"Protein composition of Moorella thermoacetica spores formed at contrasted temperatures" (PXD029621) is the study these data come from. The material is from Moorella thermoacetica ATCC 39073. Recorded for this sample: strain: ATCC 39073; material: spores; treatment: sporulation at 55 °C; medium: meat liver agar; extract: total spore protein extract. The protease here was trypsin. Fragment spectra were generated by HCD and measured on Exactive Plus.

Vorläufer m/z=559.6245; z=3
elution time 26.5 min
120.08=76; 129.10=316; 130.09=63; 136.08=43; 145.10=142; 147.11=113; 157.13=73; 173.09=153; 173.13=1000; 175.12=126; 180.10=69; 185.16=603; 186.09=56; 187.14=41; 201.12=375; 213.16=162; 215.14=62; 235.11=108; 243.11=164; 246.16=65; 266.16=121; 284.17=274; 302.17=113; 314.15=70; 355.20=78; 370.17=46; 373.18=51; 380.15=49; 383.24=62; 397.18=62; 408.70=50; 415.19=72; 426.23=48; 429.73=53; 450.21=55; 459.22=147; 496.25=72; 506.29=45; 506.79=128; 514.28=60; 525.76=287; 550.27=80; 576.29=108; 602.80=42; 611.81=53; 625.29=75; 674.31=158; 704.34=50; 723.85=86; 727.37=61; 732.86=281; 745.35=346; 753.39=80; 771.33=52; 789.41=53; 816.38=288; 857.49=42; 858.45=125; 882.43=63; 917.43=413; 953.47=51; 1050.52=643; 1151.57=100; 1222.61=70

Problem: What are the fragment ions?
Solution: 175.12 y1; 496.25 y4; 625.29 y5; 753.39 y6; 882.43 y7; 953.47 y8; 1050.52 y9; 525.76 y9^2+; 1151.57 y10; 576.29 y10^2+; 1222.61 y11; 611.81 y11^2+; 704.34 y13^2+; 732.86 y14^2+; 213.16 b2; 602.80 y11-H2O^2+; 723.85 y14-H2O^2+; 185.16 a2; 243.11 internal-GGQ; 314.15 internal-GGQA; 426.23 internal-PAEK; 136.08 imm. Y

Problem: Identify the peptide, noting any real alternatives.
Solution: VLGGQATPAEKETYGR [confident]
Probably mixed in: SLTAAC[Carbamidomethyl]MVHK (2+, m/z 559.28): 147.11 y1; 201.12 b2; 284.17 y2; 302.17 b3; 383.24 y3; 514.28 y4; 674.31 y5; 745.35 y6; 816.38 y7; 917.43 y8